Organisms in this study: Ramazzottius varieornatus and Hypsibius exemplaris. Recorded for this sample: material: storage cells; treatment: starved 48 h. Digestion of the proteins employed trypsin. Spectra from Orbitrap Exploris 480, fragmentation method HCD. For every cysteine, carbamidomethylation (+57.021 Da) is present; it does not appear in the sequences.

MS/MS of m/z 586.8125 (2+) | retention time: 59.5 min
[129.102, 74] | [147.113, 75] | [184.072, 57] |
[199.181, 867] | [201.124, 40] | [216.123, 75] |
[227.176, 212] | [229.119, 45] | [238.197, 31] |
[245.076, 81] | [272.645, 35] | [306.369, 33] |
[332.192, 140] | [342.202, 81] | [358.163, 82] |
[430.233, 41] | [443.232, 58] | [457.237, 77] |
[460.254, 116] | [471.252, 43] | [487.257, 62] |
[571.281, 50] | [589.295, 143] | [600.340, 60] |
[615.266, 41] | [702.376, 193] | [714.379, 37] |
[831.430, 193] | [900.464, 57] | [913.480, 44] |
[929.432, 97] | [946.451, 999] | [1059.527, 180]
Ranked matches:
1) LLDELEQGQK (confidence 0.99)
PTMs: none; Mass error: +1.7 ppm; Bonds covered: 8 of 9; Organism: Hypsibius exemplaris; Residues whose order the peaks leave open: G8-Q9
Explained peaks:
* 129.102 = y1-H2O
* 147.113 = y1
* 199.181 = a2
* 201.124 = LD-CO internal
* 227.176 = b2
* 229.119 = LD internal
* 245.076 = DE internal
* 332.192 = y3
* 342.202 = b3
* 358.163 = LDE internal
* 443.232 = y4-NH3
* 460.254 = y4
* 471.252 = b4
* 571.281 = y5-H2O
* 589.295 = y5
* 702.376 = y6
* 831.430 = y7
* 929.432 = y8-NH3
* 946.451 = y8
* 1059.527 = y9
Probably co-isolated: GSGAWNIGPDAK (2+, m/z 586.79): y4 430.233, y6 600.340, y7 714.379, y8 900.464